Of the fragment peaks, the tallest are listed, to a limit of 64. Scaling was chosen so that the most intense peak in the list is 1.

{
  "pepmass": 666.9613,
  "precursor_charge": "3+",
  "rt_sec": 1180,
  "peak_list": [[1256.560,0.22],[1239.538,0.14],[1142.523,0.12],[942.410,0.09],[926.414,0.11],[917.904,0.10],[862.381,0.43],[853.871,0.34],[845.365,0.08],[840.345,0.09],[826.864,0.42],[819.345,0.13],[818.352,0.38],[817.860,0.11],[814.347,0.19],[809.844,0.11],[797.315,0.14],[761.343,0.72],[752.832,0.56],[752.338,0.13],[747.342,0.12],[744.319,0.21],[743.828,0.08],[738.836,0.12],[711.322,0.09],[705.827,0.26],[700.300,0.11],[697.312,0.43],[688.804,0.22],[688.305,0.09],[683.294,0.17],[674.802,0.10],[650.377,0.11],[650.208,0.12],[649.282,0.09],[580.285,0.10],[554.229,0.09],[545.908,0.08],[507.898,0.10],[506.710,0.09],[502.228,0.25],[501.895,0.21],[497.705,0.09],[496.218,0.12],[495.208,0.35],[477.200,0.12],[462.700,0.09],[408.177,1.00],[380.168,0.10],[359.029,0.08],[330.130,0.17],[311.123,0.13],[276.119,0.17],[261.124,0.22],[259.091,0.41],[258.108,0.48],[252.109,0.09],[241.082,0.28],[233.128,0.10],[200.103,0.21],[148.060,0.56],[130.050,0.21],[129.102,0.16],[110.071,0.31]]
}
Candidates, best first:
  QGNRDENQSINHQMAQE, probability 0.99
Modified residues: none | Chemical formula: C77H123N29O32S | Monoisotopic mass: 1997.8610 Da | Mass error: +0.6 ppm | Bond coverage: 10 of 16 | Species: Homo sapiens | Observed mass: 1997.862 Da | Order taken from the database: Q1-E6, S9-I10
Ion assignments: immonium H 110.071, y1-18 130.050, y1 148.060, internal AQ 200.103, internal NH 252.109, y2-18 258.108, y2-17 259.091, y2 276.119, y3-17 330.130, internal NHQ 380.168, b8-18(2+) 462.700, b9-17(2+) 506.710, b5-17 554.229, b12-18(2+) 688.305, b12-17(2+) 688.804, b12(2+) 697.312, b6 700.300, b13-18(2+) 752.338, b13-17(2+) 752.832, b13(2+) 761.343, b7-17 797.315, b7 814.347, b14-18(2+) 817.860, b14-17(2+) 818.352, b14(2+) 826.864, b15-17(2+) 853.871, b15(2+) 862.381, b16-17(2+) 917.904, b16(2+) 926.414, b8 942.410, b10 1142.523, b11-17 1239.538, b11 1256.560

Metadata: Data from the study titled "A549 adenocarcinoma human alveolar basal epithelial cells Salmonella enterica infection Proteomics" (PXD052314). Species listed for the study: Escherichia coli and Homo sapiens. The sample: strain: A549; material: cells. Measurement was carried out with no protease digestion. Fragmentation was carried out by HCD, with Orbitrap Exploris 480 as the instrument.